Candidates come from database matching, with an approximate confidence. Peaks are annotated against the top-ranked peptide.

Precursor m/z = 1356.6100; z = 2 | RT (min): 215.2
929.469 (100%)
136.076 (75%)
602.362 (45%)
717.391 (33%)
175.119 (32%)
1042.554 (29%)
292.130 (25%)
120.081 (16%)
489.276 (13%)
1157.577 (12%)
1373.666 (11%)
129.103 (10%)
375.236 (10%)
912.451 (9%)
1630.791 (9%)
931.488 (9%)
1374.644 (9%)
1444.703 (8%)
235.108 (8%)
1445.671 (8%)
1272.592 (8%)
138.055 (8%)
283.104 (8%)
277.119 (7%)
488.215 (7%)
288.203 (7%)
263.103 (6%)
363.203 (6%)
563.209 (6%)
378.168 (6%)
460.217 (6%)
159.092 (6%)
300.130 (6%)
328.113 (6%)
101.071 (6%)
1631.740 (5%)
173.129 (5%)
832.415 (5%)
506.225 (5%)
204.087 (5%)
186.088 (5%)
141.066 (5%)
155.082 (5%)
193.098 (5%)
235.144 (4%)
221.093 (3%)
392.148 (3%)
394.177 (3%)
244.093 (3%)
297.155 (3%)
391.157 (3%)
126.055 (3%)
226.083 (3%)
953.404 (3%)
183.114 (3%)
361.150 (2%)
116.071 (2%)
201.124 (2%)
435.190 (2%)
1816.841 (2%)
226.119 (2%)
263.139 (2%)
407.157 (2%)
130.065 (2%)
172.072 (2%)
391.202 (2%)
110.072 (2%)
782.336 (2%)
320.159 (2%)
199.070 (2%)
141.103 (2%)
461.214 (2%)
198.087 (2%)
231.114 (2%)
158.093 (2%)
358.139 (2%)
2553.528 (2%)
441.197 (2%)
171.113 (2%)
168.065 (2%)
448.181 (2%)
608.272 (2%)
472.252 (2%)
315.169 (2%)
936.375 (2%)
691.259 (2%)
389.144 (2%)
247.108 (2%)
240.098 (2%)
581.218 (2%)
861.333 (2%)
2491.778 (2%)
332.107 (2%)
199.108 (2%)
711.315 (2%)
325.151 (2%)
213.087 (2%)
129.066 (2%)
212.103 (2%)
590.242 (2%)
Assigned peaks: y1 +R at 175.12, y2 +I at 288.20, y3 +S at 375.24, y4 +N at 489.28, y5 +L at 602.36, y6 +D at 717.39, y7 +D at 832.42, y8 +P at 929.47, y9 +I at 1042.55, y10 +D at 1157.58, y12 +TD at 1373.67, y13 +A at 1444.70, y14 +W at 1630.79, y16 +GQ[Deamidated] at 1816.84, b2 +AG at 129.07, b3 +Y at 292.13, b4 +V at 391.20, b5 +D at 506.23, b7 +FE at 782.34, b9 +NG at 953.40, y1-NH3 at 158.09, y4-NH3 at 472.25, y8-NH3 at 912.45, b5-H2O at 488.22, b9-NH3 at 936.38, a2 at 101.07, a4 at 363.20, NG internal at 172.07, SI-CO internal at 173.13, SI-H2O internal at 183.11, GY-CO internal at 193.10, SI internal at 201.12, PD internal at 213.09, GY internal at 221.09, EN-H2O internal at 226.08, DF-CO internal at 235.11, YV-CO internal at 235.14, EN internal at 244.09, DF internal at 263.10, YV internal at 263.14, FE internal at 277.12, LNS-H2O internal at 297.16, LNS internal at 315.17, GYV internal at 320.16, PDD internal at 328.11, TDD internal at 332.11, YVD internal at 378.17, DFE internal at 392.15, GYVD internal at 435.19, DDIP internal at 441.20, FENG internal at 448.18, immonium F at 120.08, immonium Y at 136.08, immonium W at 159.09
Rank 1: AGYVDFENGQ[Deamidated]WATDDIPDDLNSIR
Assignment confidence: 90%
Also possible: AGYVDFENGQWATDDIPDDLNSIR as its M+1 isotope, 5%
Either deamidation, or the instrument picked a heavier isotope.
Mods: deamidation on Q10; Calculated mass: 2711.1987 Da; Explained intensity: 78%; Protein match: Double-stranded RNA-specific adenosine deaminase (ADAR, P55265); Location: 444-467; Observed mass: 2711.205 Da; Order taken from the database: A1-G2, F6-E7, T13-D14

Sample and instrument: Source organism: Homo sapiens. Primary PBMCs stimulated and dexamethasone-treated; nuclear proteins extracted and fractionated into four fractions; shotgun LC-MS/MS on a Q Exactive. The sample was digested using trypsin. Dissociation method: HCD.